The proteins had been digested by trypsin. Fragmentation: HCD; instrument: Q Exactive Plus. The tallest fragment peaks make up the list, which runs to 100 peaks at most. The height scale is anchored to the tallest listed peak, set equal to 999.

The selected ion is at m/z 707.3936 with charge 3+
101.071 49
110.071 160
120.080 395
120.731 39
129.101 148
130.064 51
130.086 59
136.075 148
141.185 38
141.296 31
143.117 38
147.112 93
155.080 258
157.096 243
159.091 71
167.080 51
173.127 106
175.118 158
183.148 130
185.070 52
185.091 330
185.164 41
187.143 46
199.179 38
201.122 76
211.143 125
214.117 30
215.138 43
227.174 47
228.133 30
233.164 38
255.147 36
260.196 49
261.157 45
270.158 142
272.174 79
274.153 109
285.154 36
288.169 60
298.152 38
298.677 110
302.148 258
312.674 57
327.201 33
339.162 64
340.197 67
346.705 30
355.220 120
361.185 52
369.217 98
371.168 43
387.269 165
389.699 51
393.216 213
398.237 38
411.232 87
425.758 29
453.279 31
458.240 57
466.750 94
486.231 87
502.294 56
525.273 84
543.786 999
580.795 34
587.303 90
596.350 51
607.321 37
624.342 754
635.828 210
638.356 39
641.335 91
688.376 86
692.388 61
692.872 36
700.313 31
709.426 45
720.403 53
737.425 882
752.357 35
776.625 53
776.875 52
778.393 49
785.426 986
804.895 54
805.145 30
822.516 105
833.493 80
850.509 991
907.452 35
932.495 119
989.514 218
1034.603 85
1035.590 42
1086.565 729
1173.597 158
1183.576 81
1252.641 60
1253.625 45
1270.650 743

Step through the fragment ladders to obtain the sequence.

Precursor record: m/z 707.3936 | charge 3+ | neutral mass 2119.159 Da.

Stepping through the y ions from the C-terminus, beginning from water plus a proton (19.018):
y1 175.118: +156.100 = R
y3 387.269: +212.151 = maybe L/I + V; order not shown
y4 502.294: +115.025 = D
y5 688.376: +186.082 = W
y6 785.426: +97.050 = P
y7 932.495: +147.069 = F
y8 989.514: +57.019 = G
y9 1086.565: +97.051 = P
y10 1173.597: +87.032 = S
y11 1270.650: +97.053 = P
Final y -> MH+: 849.52 = a gap that this step does not resolve

Reading the b ions from the N-terminus, with a proton (1.007) as the start:
b ion 340.197: +339.190 = a gap that this step does not resolve
b ion 411.232: +71.035 = A
b ion 525.273: +114.041 = N
b ion 624.342: +99.069 = V
b ion 737.425: +113.083 = L/I
b ion 850.509: +113.084 = L/I

Putting the steps together: <339.190>ANVLLPSPGFPWD<212.151>R. This is not a full sequence. Each L may be isoleucine.

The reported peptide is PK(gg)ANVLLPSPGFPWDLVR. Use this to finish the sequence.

339.190: PK(gg), 339.191 by calculation
212.151: LV, 212.152 by calculation
Its calculated mass is 2119.158 Da, and the precursor gives 2119.159.

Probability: 99%
Fragment ions: 543.786: y9^2, 850.509: b7, 785.426: y6, 737.425: b6, 624.342: b5, 1270.650: y11, 1086.565: y9, 120.080: Imm-F, 185.091: int(PS), 155.080: int(PG), 302.148: int(PGF), 157.096: int(PS-28), 989.514: y8, 393.216: y6^2, 635.828: y11^2, 387.269: y3, 175.118: y1, 1173.597: y10, 183.148: int(LP-28), 211.143: int(LP), 932.495: y7, 822.516: a7, 369.217: b6^2, 466.750: y7^2, 587.303: y10^2, 486.231: int(PSPGF), 411.232: b3, 688.376: y5, 525.273: b4, 159.091: Imm-W, 340.197: b2, 339.162: int(PSPG), 1252.641: y11-18, 312.674: b5^2, 458.240: y7-17^2, 502.294: y4, 720.403: b6-17, 167.080: int(PS-18), 596.350: a5, 227.174: int(LL), 709.426: a6, 1253.625: y11-17, 199.179: int(LL-28), 398.237: int(ANVL), 607.321: b5-17, 285.154: int(ANV), 327.201: int(NVL), 214.117: int(NV), 425.758: b7^2